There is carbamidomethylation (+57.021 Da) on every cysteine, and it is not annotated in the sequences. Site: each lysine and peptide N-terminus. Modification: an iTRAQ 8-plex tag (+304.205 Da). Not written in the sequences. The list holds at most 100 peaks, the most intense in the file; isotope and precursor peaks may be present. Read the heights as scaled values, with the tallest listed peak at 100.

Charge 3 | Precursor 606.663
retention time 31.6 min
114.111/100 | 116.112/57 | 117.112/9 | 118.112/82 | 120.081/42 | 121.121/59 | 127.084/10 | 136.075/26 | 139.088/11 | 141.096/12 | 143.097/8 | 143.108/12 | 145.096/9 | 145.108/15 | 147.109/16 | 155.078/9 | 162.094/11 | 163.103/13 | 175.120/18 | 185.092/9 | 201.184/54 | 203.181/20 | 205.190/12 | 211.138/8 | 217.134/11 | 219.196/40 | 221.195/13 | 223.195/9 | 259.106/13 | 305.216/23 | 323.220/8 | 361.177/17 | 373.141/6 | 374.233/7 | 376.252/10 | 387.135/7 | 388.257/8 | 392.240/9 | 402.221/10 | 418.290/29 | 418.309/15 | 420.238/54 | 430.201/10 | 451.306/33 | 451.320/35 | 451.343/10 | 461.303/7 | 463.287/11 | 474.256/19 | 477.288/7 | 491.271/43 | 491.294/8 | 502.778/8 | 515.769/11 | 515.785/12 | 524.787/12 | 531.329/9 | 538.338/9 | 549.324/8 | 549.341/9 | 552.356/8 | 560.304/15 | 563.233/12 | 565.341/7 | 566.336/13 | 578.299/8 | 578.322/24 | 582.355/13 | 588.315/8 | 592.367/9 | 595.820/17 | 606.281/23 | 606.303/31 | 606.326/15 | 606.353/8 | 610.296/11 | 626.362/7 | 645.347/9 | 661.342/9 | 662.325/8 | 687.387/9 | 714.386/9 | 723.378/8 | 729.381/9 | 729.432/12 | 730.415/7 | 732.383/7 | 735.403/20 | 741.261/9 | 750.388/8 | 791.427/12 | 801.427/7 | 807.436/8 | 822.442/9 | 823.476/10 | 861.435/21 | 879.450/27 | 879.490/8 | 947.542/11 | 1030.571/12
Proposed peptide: IMADSGPIYDK [very strong, 99%]
Formula: C67[13C]14H132N18[15N]2O24S
Matched intensity: 32%
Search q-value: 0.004
From protein: Thrombospondin 1 (THBS1, A0ABI7YQD1)
Protein positions: 1131-1141
Taxon: Felis catus
Precursor neutral mass: 1816.967 Da
Peak labels: 114.111 (reporter), 116.112 (reporter), 117.112 (reporter), 118.112 (reporter), 121.121 (reporter), 136.075 (imm. Y), 305.216 (whole tag), 418.290 (b1), 451.320 (y1), 531.329 (b2-18), 549.324 (y2-17), 549.341 (b2), 566.336 (y2), 735.403 (b4), 822.442 (b5), 861.435 (b6-18), 879.450 (b6)

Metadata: The sample was prepared from Felis catus. The proteins were cleaved with trypsin. The spectra were recorded on TripleTOF 5600.